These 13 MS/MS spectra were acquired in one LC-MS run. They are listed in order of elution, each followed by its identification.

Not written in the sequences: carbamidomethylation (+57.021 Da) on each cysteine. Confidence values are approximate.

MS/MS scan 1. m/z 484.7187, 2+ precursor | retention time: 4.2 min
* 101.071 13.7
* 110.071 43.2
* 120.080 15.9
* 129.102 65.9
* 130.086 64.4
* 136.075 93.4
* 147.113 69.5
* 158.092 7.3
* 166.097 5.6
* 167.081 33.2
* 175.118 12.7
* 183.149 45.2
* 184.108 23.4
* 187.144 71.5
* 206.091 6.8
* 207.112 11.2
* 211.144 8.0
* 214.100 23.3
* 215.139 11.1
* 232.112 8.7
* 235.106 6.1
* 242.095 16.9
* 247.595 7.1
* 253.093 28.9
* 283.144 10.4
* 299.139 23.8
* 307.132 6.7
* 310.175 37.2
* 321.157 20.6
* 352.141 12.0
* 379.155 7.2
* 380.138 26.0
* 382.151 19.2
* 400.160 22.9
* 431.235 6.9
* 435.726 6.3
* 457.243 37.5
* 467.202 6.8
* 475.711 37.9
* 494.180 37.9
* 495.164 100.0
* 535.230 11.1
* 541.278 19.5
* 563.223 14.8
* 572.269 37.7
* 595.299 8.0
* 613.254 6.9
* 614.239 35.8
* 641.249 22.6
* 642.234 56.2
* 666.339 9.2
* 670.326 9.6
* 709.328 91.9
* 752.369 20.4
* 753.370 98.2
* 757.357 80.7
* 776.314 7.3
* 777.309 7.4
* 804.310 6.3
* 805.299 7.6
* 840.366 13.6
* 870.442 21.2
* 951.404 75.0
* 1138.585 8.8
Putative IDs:
- QMHDFYK 0.99
PTMs: none
Chemical formula: C44H61N11O12S
Bonds covered: 6 of 6
Fragment matches:
* 101.071 = a1
* 110.071 = H immonium
* 120.080 = F immonium
* 129.102 = y1-H2O
* 130.086 = y1-NH3
* 136.075 = Y immonium
* 147.113 = y1
* 232.112 = a2
* 242.095 = b2-H2O
* 247.595 = b4-H2O++
* 253.093 = HD internal
* 310.175 = y2
* 379.155 = b3-H2O
* 380.138 = b3-NH3
* 400.160 = HDF internal
* 457.243 = y3
* 475.711 = precursor-H2O++
* 494.180 = b4-H2O
* 495.164 = b4-NH3
* 563.223 = HDFY internal
* 572.269 = y4
* 641.249 = b5-H2O
* 642.234 = b5-NH3
* 709.328 = y5
* 804.310 = b6-H2O
* 805.299 = b6-NH3
* 840.366 = y6

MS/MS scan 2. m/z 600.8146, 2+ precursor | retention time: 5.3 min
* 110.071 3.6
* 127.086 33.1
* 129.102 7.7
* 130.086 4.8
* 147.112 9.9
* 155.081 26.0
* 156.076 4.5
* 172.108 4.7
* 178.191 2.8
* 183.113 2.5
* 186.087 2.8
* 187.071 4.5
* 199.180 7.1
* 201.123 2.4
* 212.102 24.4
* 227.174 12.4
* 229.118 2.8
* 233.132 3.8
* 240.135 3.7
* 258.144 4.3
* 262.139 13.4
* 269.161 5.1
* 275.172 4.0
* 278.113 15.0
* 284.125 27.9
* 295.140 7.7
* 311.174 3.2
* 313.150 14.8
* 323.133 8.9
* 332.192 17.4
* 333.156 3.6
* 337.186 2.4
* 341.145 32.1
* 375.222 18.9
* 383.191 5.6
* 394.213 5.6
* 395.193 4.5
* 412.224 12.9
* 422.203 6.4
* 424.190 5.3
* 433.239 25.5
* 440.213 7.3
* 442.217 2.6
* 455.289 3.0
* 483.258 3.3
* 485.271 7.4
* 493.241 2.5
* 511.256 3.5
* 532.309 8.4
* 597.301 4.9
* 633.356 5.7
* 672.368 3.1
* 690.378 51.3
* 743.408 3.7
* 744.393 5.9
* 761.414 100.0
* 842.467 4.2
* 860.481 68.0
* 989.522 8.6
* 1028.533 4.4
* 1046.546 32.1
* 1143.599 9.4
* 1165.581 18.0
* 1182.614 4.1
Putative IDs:
- GPGEVAGTVTGQK 0.99
PTMs: none
Chemical formula: C50H85N15O19
Bonds covered: 12 of 12
Fragment matches:
* 127.086 = a2
* 129.102 = y1-H2O
* 130.086 = y1-NH3
* 147.112 = y1
* 155.081 = b2
* 183.113 = TV-H2O internal
* 186.087 = GQ internal
* 187.071 = GE internal
* 201.123 = TV internal
* 212.102 = b3
* 229.118 = EV internal
* 258.144 = y2-NH3
* 275.172 = y2
* 284.125 = PGE internal
* 313.150 = a4
* 323.133 = b4-H2O
* 332.192 = y3
* 341.145 = b4
* 383.191 = PGEV internal
* 422.203 = b5-H2O
* 433.239 = y4
* 440.213 = b5
* 493.241 = b6-H2O
* 532.309 = y5
* 633.356 = y6
* 672.368 = y7-H2O
* 690.378 = y7
* 743.408 = y8-H2O
* 744.393 = y8-NH3
* 761.414 = y8
* 842.467 = y9-H2O
* 860.481 = y9
* 989.522 = y10
* 1028.533 = y11-H2O
* 1046.546 = y11
* 1143.599 = y12

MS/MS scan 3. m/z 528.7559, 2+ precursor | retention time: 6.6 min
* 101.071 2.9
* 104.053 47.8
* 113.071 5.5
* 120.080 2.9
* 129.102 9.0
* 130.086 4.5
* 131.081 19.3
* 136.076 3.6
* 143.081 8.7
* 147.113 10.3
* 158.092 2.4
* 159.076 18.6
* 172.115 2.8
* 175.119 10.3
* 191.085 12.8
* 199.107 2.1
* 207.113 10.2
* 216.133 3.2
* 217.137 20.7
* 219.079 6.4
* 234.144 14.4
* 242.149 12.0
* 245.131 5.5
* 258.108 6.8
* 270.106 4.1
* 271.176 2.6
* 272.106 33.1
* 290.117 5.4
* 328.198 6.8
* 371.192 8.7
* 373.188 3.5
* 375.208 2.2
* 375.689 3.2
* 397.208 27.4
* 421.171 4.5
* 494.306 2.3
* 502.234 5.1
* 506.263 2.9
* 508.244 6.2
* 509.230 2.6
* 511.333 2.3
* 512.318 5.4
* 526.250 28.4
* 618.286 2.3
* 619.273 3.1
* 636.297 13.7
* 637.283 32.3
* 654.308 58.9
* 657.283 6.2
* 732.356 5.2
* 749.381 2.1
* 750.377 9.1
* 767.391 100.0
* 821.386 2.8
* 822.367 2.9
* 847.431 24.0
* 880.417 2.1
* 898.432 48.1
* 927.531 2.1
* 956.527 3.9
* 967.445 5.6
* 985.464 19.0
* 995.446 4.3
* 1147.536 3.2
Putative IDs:
- ASMLQEYSK 0.99
PTMs: none
Chemical formula: C45H73N11O16S
Bonds covered: 8 of 8
Fragment matches:
* 101.071 = Q immonium
* 104.053 = M immonium
* 129.102 = y1-H2O
* 130.086 = y1-NH3
* 131.081 = a2
* 136.076 = Y immonium
* 147.113 = y1
* 159.076 = b2
* 191.085 = SM-CO internal
* 216.133 = y2-H2O
* 217.137 = ML-CO internal
* 219.079 = SM internal
* 234.144 = y2
* 242.149 = LQ internal
* 245.131 = ML internal
* 258.108 = QE internal
* 272.106 = b3-H2O
* 290.117 = b3
* 371.192 = LQE internal
* 373.188 = MLQ internal
* 375.689 = y6-NH3++
* 397.208 = y3
* 421.171 = QEY internal
* 502.234 = MLQE internal
* 508.244 = y4-H2O
* 526.250 = y4
* 636.297 = y5-H2O
* 637.283 = y5-NH3
* 654.308 = y5
* 749.381 = y6-H2O
* 767.391 = y6
* 880.417 = y7-H2O
* 898.432 = y7
* 967.445 = y8-H2O
* 985.464 = y8

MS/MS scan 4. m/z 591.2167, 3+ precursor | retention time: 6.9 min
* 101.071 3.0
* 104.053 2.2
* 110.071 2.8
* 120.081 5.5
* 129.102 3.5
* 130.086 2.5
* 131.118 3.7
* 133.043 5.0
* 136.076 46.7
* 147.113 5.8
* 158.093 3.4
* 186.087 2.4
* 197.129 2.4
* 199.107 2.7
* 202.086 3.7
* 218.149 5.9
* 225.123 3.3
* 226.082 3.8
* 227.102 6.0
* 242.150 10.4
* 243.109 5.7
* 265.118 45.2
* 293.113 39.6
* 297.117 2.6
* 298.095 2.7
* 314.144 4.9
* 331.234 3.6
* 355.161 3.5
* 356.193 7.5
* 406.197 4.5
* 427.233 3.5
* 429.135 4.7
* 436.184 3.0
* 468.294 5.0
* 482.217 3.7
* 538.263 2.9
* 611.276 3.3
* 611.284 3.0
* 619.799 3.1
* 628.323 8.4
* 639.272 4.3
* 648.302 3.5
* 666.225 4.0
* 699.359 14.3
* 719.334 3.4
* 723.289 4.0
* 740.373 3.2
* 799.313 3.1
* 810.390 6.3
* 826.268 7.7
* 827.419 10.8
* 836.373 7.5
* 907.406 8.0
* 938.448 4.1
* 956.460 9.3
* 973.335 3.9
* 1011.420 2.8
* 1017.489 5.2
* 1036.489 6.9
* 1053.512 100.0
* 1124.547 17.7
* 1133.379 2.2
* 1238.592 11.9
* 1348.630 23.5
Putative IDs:
- MCHPLCFCDDCEK 0.90
PTMs: only the fixed ones
Chemical formula: C70H106N20O24S5
Bonds covered: 6 of 12
Fragment matches:
* 104.053 = M immonium
* 110.071 = H immonium
* 120.081 = F immonium
* 129.102 = y1-H2O
* 130.086 = y1-NH3
* 133.043 = C(cam) immonium
* 147.113 = y1
* 429.135 = b3
* 436.184 = y3
* 611.276 = a5
* 639.272 = b5
* 799.313 = b6
* 826.268 = y6
* 973.335 = y7
* 1133.379 = y8

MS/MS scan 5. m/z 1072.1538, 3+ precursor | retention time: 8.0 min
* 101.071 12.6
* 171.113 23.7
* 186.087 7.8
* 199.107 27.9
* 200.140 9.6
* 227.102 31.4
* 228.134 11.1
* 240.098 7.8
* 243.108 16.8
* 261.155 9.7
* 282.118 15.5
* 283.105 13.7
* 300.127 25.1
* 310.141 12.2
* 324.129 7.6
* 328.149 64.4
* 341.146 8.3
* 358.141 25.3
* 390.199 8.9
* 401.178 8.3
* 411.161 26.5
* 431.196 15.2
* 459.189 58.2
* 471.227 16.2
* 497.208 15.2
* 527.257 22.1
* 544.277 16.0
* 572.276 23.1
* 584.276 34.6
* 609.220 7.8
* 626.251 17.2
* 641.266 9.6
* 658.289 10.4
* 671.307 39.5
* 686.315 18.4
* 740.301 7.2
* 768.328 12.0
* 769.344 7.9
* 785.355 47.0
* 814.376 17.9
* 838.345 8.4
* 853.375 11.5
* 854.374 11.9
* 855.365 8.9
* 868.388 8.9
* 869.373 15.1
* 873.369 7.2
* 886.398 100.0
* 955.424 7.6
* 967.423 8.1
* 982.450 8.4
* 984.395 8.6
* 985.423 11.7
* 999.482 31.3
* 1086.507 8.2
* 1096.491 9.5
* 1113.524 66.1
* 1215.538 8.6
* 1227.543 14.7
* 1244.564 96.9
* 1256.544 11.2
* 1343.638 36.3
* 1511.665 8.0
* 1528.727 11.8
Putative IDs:
- TPEMINQGTNQTEQNGQVMNITNSGHENK 0.99
PTMs: none
Chemical formula: C128H208N42O51S2
Bonds covered: 18 of 28
Fragment matches:
* 101.071 = Q immonium
* 171.113 = a2
* 186.087 = QG internal
* 199.107 = b2
* 200.140 = IN-CO internal
* 227.102 = PE internal
* 228.134 = IN internal
* 243.108 = NQ internal
* 261.155 = y2
* 282.118 = SGH internal
* 300.127 = NQG internal
* 310.141 = b3-H2O
* 324.129 = GHE internal
* 328.149 = b3
* 358.141 = PEM internal
* 390.199 = y3
* 401.178 = NQGT internal
* 411.161 = SGHE internal
* 431.196 = a4
* 459.189 = b4
* 471.227 = PEMI internal
* 527.257 = y4
* 544.277 = a5
* 572.276 = b5
* 584.276 = y5
* 671.307 = y6
* 686.315 = b6
* 768.328 = y7-NH3
* 785.355 = y7
* 814.376 = b7
* 853.375 = b8-H2O
* 854.374 = b8-NH3
* 868.388 = y8-H2O
* 869.373 = y8-NH3
* 886.398 = y8
* 955.424 = b9-NH3
* 982.450 = y9-NH3
* 999.482 = y9
* 1096.491 = y10-NH3
* 1113.524 = y10
* 1227.543 = y11-NH3
* 1244.564 = y11
* 1256.544 = y23-NH3++
* 1343.638 = y12
* 1528.727 = y14

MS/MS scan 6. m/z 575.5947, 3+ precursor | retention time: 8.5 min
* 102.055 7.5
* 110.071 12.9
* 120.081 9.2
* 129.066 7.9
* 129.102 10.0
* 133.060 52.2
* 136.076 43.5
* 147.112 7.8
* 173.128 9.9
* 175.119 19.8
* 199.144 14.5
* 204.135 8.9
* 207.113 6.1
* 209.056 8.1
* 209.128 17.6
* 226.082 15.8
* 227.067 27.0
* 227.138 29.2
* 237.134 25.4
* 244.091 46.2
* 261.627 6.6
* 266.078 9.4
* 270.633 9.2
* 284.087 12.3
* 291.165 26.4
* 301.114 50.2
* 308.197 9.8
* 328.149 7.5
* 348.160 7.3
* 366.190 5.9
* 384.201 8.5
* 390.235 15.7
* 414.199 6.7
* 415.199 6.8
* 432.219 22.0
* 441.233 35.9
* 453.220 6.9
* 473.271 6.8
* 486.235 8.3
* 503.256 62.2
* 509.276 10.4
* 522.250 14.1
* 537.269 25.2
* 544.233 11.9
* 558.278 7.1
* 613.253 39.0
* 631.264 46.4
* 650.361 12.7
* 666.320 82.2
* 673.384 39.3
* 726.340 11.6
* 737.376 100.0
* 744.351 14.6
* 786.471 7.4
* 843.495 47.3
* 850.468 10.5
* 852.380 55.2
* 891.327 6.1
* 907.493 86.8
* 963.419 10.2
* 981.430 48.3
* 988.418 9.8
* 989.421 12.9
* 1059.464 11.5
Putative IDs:
- HVFCSIEDAYAQER 0.99
PTMs: only the fixed ones
Chemical formula: C74H109N21O25S
Bonds covered: 11 of 13
Fragment matches:
* 102.055 = E immonium
* 110.071 = H immonium
* 120.081 = F immonium
* 136.076 = Y immonium
* 175.119 = y1
* 237.134 = b2
* 366.190 = b3-H2O
* 384.201 = b3
* 432.219 = y3
* 486.235 = y4-NH3
* 503.256 = y4
* 544.233 = b4
* 613.253 = b5-H2O
* 631.264 = b5
* 666.320 = y5
* 726.340 = b6-H2O
* 744.351 = b6
* 852.380 = y7
* 963.419 = y8-H2O
* 981.430 = y8
* 988.418 = b8
* 1059.464 = b9
Probably co-isolated: DQGLSIM(ox)VSGK (2+), giving y1 147.112, y2 204.135, b2 244.091, y3 291.165, b3 301.114, y4 390.235, b4 414.199, y5 537.269, y8 850.468, y9 907.493

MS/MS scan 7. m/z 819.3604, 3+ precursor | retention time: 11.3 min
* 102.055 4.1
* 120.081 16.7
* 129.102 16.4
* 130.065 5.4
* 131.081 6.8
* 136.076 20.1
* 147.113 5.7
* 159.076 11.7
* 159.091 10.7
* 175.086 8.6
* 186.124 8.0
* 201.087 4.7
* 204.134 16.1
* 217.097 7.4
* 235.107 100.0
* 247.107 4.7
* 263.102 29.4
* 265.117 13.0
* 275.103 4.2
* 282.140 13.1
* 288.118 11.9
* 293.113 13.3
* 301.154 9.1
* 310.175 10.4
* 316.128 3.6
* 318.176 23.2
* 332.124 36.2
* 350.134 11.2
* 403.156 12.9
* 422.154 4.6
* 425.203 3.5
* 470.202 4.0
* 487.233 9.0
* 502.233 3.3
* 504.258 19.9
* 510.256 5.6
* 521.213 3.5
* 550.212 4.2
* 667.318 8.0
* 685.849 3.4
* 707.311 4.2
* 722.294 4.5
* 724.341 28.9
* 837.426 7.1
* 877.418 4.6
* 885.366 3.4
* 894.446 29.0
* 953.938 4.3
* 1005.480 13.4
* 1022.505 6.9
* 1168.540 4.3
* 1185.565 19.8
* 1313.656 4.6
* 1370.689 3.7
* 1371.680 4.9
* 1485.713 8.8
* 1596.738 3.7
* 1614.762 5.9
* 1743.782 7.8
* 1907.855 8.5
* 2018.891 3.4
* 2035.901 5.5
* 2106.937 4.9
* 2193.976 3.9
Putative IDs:
- DFSAEYEEDGKYQGLGYWNGK 0.99
PTMs: none
Chemical formula: C111H150N26O38
Bonds covered: 19 of 20
Fragment matches:
* 102.055 = E immonium
* 120.081 = F immonium
* 129.102 = y1-H2O
* 131.081 = SA-CO internal
* 136.076 = Y immonium
* 147.113 = y1
* 159.076 = SA internal
* 159.091 = W immonium
* 186.124 = y2-H2O
* 201.087 = AE internal
* 204.134 = y2
* 235.107 = a2
* 263.102 = b2
* 265.117 = EY-CO internal
* 275.103 = EY-H2O internal
* 288.118 = SAE internal
* 293.113 = EY internal
* 301.154 = y3-NH3
* 318.176 = y3
* 332.124 = b3-H2O
* 350.134 = b3
* 403.156 = b4-H2O
* 422.154 = EYE internal
* 487.233 = y4-NH3
* 504.258 = y4
* 521.213 = GYWN internal
* 550.212 = b5
* 667.318 = y5
* 685.849 = y12++
* 707.311 = y6-NH3
* 724.341 = y6
* 837.426 = y7
* 877.418 = y8-NH3
* 894.446 = y8
* 953.938 = y16++
* 1005.480 = y9-NH3
* 1022.505 = y9
* 1168.540 = y10-NH3
* 1185.565 = y10
* 1313.656 = y11
* 1370.689 = y12
* 1485.713 = y13
* 1596.738 = y14-H2O
* 1614.762 = y14
* 1743.782 = y15
* 2018.891 = y17-NH3
* 2035.901 = y17
* 2106.937 = y18
* 2193.976 = y19

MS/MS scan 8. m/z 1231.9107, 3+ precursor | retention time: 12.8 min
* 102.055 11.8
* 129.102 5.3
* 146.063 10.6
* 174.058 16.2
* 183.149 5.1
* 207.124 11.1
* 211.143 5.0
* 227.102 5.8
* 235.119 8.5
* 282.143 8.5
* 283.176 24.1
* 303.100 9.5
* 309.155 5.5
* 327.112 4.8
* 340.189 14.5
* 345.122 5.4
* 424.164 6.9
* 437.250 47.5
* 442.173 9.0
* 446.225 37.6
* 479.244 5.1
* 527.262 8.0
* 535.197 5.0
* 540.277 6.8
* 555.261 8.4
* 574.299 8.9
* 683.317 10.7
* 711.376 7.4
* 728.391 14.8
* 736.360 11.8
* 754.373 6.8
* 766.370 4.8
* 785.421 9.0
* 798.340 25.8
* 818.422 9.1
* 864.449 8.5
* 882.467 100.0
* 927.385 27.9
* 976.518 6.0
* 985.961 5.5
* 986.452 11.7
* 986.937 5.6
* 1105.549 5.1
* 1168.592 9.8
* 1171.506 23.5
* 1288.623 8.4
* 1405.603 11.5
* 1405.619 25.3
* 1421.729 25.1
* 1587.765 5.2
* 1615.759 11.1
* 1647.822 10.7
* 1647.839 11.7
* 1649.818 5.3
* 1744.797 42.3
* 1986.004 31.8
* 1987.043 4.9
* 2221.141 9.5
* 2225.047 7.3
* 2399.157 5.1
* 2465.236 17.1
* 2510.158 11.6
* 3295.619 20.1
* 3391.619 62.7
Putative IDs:
- (ac)-MEPPSCIQDEPFPHPLEPEPGVSAQPGPGKPSDK 0.90
PTMs: acetylation on the N-terminus
Chemical formula: C162H245N41O54S2
Bonds covered: 12 of 33
Fragment matches:
* 102.055 = E immonium
* 129.102 = y1-H2O
* 146.063 = a1
* 174.058 = b1
* 183.149 = PL-CO internal
* 207.124 = PH-CO internal
* 211.143 = PL internal
* 227.102 = EP internal
* 235.119 = PH internal
* 282.143 = PPS internal
* 283.176 = PGK internal
* 303.100 = b2
* 309.155 = PGPG internal
* 327.112 = PSC-H2O internal
* 340.189 = PLE internal
* 345.122 = PSC internal
* 437.250 = PGPGK internal
* 442.173 = PPSC internal
* 446.225 = y4
* 540.277 = PGVSAQ internal
* 555.261 = PPSCI internal
* 574.299 = PHPLE internal
* 683.317 = PPSCIQ internal
* 711.376 = y15++
* 728.391 = y7
* 785.421 = y8
* 864.449 = y9-H2O
* 882.467 = y9
* 1168.592 = y12
* 1288.623 = y25-H2O++
* 1421.729 = y15
* 1615.759 = b30-H2O++
* 1647.839 = y17
* 1987.043 = y20
* 2221.141 = y22
* 2465.236 = y24
* 3391.619 = y32

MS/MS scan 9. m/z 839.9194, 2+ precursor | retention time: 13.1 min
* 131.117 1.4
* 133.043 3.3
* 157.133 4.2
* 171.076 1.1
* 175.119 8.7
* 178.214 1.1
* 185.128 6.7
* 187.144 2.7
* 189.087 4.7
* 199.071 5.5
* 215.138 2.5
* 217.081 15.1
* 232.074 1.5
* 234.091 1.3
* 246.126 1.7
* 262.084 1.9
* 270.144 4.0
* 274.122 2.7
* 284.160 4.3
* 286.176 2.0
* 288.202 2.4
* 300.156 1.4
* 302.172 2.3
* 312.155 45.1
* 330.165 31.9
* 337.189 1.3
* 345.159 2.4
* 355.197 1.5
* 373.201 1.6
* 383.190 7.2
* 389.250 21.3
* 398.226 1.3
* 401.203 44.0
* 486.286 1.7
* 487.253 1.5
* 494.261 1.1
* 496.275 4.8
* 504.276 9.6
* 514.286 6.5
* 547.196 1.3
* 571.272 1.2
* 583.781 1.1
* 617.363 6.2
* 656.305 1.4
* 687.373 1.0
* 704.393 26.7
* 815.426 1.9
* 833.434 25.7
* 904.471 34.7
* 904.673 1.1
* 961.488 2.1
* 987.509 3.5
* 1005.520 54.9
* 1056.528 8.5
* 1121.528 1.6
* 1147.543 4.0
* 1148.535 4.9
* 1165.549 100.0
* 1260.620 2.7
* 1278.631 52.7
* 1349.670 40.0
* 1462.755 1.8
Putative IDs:
- DTIALCTAESIDTLR 0.99
PTMs: only the fixed ones
Chemical formula: C69H119N19O27S
Bonds covered: 13 of 14
Fragment matches:
* 133.043 = C(cam) immonium
* 157.133 = IA-CO internal
* 175.119 = y1
* 185.128 = IA internal
* 187.144 = TI-CO internal
* 189.087 = a2
* 199.071 = b2-H2O
* 215.138 = TI internal
* 217.081 = b2
* 234.091 = CT-CO internal
* 246.126 = LC-CO internal
* 262.084 = CT internal
* 274.122 = LC internal
* 286.176 = TIA internal
* 288.202 = y2
* 302.172 = a3
* 312.155 = b3-H2O
* 330.165 = b3
* 345.159 = ALC internal
* 383.190 = b4-H2O
* 389.250 = y3
* 401.203 = b4
* 487.253 = y4-NH3
* 494.261 = y9-H2O++
* 496.275 = b5-H2O
* 504.276 = y4
* 514.286 = b5
* 617.363 = y5
* 656.305 = b6-H2O
* 704.393 = y6
* 815.426 = y7-H2O
* 833.434 = y7
* 904.471 = y8
* 987.509 = y9-H2O
* 1005.520 = y9
* 1147.543 = y10-H2O
* 1165.549 = y10
* 1260.620 = y11-H2O
* 1278.631 = y11
* 1349.670 = y12
* 1462.755 = y13

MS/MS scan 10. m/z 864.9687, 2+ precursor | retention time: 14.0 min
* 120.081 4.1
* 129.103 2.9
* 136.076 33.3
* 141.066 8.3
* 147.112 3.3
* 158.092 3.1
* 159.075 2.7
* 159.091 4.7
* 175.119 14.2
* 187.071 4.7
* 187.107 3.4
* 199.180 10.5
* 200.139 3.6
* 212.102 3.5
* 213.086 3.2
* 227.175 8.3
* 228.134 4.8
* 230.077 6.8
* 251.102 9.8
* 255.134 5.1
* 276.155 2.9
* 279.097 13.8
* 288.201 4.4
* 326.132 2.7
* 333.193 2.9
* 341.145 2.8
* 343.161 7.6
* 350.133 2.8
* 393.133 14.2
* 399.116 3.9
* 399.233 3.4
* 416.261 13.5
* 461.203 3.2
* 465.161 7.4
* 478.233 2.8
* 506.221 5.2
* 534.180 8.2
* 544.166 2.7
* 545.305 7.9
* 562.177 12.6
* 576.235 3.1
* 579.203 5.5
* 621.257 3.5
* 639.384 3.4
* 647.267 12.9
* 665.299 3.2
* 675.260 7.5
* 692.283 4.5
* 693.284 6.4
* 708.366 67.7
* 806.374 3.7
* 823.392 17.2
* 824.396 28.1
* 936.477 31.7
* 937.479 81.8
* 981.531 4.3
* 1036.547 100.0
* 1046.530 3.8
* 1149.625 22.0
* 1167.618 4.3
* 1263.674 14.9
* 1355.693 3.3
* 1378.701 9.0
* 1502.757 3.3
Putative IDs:
- ILFSTWNLDHIIEK 0.90
PTMs: none
Chemical formula: C82H125N19O22
Bonds covered: 7 of 13
Fragment matches:
* 120.081 = F immonium
* 129.103 = y1-H2O
* 147.112 = y1
* 159.091 = W immonium
* 199.180 = a2
* 227.175 = b2
* 276.155 = y2
* 639.384 = y5
* 981.531 = y8
* 1167.618 = y9
* 1355.693 = y11
* 1502.757 = y12
Probably co-isolated: ADYDNLVLDYEQLR (2+), giving y1 175.119, b2 187.071, y2 288.201, b3 350.133, y3 416.261, b4 465.161, y4 545.305, b5 579.203, b6 692.283, y5 708.366, y6 823.392, y7 936.477

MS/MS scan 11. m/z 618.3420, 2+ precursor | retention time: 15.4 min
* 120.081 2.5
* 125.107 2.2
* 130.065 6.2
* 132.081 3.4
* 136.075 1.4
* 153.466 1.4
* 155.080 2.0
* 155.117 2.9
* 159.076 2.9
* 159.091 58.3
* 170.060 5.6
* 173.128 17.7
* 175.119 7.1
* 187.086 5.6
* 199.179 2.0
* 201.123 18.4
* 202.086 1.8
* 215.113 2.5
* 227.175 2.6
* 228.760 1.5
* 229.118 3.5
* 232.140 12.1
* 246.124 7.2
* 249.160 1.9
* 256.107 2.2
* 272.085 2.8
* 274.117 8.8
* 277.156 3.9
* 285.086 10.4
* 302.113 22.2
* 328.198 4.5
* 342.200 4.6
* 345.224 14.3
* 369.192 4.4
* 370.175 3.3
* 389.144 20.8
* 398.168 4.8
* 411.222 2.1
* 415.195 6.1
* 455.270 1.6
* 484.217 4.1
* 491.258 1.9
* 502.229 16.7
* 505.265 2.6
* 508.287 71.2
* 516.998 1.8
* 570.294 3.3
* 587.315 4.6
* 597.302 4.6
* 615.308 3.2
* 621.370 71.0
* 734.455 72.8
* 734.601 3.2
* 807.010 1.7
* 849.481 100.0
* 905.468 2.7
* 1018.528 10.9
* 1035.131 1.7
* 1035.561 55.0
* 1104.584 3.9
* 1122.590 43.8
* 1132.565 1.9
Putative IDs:
- LSWDLIYLGR 0.99
PTMs: none
Chemical formula: C59H90N14O15
Bonds covered: 9 of 9
Fragment matches:
* 136.075 = Y immonium
* 159.091 = W immonium
* 173.128 = a2
* 175.119 = y1
* 199.179 = LI-CO internal
* 201.123 = b2
* 215.113 = y2-NH3
* 227.175 = LI internal
* 229.118 = DL internal
* 232.140 = y2
* 246.124 = SW-CO internal
* 249.160 = IY-CO internal
* 256.107 = SW-H2O internal
* 274.117 = SW internal
* 277.156 = IY internal
* 302.113 = WD internal
* 328.198 = y3-NH3
* 342.200 = DLI internal
* 345.224 = y3
* 369.192 = b3-H2O
* 389.144 = SWD internal
* 415.195 = WDL internal
* 484.217 = b4-H2O
* 491.258 = y4-NH3
* 502.229 = b4
* 505.265 = DLIY internal
* 508.287 = y4
* 587.315 = a5
* 597.302 = b5-H2O
* 615.308 = b5
* 621.370 = y5
* 734.455 = y6
* 849.481 = y7
* 1018.528 = y8-NH3
* 1035.561 = y8
* 1104.584 = y9-H2O
* 1122.590 = y9

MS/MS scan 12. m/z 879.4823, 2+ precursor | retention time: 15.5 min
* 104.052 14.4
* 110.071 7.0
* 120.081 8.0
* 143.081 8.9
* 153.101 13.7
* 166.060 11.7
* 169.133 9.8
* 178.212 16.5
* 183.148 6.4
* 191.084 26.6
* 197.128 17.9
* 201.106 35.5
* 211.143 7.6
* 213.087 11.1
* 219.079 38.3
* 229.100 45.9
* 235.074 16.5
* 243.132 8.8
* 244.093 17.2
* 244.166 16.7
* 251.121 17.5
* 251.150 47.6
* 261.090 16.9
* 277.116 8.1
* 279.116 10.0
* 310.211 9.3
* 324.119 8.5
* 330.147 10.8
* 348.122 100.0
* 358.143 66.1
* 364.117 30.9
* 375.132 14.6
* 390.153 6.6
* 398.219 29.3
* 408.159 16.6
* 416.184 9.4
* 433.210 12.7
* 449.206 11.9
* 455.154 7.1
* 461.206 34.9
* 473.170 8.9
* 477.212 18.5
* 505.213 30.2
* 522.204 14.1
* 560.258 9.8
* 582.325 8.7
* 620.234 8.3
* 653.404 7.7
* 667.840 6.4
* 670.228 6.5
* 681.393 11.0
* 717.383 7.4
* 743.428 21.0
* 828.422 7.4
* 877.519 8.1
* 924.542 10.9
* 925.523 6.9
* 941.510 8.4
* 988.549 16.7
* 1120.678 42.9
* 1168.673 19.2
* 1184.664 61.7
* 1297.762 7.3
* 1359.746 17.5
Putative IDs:
- SMEILPVGTLNVM(ox)LPK 0.90
PTMs: oxidation on M13
Chemical formula: C78H136N18O23S2
Bonds covered: 6 of 15
Fragment matches:
* 104.052 = M immonium
* 191.084 = a2
* 219.079 = b2
* 244.166 = y2
* 310.211 = LPV internal
* 348.122 = b3
* 433.210 = a4
* 461.206 = b4
* 582.325 = PVGTLN internal
* 988.549 = y9
* 1120.678 = y11-CH4SO
* 1184.664 = y11
* 1297.762 = y12

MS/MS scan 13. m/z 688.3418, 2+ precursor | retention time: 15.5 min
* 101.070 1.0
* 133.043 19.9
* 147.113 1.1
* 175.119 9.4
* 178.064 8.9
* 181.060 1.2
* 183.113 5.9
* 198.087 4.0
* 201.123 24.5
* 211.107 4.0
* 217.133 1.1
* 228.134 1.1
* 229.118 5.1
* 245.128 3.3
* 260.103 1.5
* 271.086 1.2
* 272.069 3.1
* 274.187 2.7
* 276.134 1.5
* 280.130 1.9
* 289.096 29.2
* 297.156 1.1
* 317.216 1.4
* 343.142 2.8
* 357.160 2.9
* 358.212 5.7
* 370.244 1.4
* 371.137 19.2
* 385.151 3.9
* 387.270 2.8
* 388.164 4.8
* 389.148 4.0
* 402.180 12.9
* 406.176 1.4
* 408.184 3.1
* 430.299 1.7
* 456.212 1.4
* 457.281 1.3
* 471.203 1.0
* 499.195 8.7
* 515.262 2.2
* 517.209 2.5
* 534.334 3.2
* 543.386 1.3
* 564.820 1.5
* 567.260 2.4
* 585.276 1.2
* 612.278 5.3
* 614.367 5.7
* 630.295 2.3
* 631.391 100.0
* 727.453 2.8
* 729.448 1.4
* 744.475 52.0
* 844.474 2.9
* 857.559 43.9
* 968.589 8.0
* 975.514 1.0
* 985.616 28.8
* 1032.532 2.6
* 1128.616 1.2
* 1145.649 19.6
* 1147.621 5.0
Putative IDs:
- DLDGMDADILGLK 0.90
PTMs: none
Chemical formula: C58H98N14O22S
Bonds covered: 9 of 12
Fragment matches:
* 147.113 = y1
* 201.123 = a2
* 211.107 = b2-H2O
* 229.118 = b2
* 317.216 = y3
* 430.299 = y4
* 543.386 = y5
* 729.448 = y7
* 844.474 = y8
* 975.514 = y9
* 1032.532 = y10

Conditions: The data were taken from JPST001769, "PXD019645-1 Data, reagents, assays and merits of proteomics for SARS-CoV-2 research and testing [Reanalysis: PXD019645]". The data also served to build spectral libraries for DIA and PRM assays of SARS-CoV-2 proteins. The protein sample was treated with trypsin for digestion. Instrument: Orbitrap Fusion Lumos.